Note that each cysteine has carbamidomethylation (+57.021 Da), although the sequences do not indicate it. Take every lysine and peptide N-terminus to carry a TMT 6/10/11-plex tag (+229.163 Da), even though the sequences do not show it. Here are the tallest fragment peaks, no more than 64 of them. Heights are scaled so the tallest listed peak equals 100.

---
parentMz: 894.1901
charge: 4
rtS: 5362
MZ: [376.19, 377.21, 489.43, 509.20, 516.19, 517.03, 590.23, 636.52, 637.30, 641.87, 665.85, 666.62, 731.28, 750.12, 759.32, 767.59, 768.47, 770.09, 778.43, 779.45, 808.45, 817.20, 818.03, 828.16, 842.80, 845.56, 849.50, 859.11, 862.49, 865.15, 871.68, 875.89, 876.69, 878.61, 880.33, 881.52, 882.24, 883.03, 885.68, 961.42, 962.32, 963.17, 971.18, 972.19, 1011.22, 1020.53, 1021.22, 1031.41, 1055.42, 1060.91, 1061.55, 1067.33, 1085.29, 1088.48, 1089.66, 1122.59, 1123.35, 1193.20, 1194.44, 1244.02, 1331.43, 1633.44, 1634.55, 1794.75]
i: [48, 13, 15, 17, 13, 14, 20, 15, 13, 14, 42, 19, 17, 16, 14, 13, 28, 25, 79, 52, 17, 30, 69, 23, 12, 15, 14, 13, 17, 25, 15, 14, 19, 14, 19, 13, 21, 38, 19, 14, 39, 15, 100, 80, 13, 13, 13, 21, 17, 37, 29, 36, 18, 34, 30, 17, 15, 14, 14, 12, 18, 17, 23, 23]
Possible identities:
  EVTATNDGATTDEVCPQPQPSDPDTQTIK - very strong, 99%
Elemental formula: C143[13C]8H243N37[15N]2O58S
Calculated mass: 3572.7194 Da
Mass error: +3.3 ppm
Cleavages seen: 12 of 28
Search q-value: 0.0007
Organism: Mus musculus
Annotation: y(1)+ 376.19 | y(1)+ M+1 377.21 | y(2)+ 489.43 | y(7)++ 516.19 | y(3)+ 590.23 | y(10)++ 665.85 | b(5)+ 731.28 | y(12)++ 778.43 | b(14)-H2O++ 808.45 | b(14)++ 817.20 | y(15)++ 971.18 | y(16)++ 1020.53 | y(7)+ 1031.41 | y(17)++ 1085.29 | b(9)+ 1088.48 | b(9)+ M+1 1089.66 | b(19)++ 1122.59 | y(19)++ 1193.20 | y(20)++ 1244.02

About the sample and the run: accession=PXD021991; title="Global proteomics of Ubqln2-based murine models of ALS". Species in the dataset: Homo sapiens and Mus musculus. Sample details: material: hippocampus; tmt channels: Ubqln2 knockout and wild type littermates mixed; method: TMT10-plex SPS-MS3, Orbitrap Fusion; fraction: 4. The enzyme used for digestion was trypsin. Peptide fragmentation: CID. Expect fragment mass errors of up to 0.5 m/z.